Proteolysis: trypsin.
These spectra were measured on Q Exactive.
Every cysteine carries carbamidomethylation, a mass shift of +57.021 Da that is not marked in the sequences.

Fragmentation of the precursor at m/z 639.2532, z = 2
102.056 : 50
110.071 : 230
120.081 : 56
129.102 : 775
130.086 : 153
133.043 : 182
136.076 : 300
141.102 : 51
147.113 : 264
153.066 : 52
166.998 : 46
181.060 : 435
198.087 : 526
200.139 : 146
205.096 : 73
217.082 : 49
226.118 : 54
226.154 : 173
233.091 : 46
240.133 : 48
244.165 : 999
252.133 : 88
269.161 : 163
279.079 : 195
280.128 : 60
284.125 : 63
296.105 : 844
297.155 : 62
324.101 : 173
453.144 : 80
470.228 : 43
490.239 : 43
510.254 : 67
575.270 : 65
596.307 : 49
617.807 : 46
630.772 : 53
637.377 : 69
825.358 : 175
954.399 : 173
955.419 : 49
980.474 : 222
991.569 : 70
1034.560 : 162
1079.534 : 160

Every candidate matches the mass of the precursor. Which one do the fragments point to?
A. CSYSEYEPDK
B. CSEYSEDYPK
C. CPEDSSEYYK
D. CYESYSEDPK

D = CYESYSEDPK.

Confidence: 0.99
Identified fragments: 102.06 (immonium E); 129.10 (y1-H2O); 130.09 (y1-NH3); 133.04 (a1); 136.08 (immonium Y); 147.11 (y1); 217.08 (internal-ES); 226.15 (y2-H2O); 244.17 (y2); 296.11 (a2); 324.10 (b2); 453.14 (b3); 470.23 (y4-H2O); 575.27 (y5); 825.36 (y7); 954.40 (y8)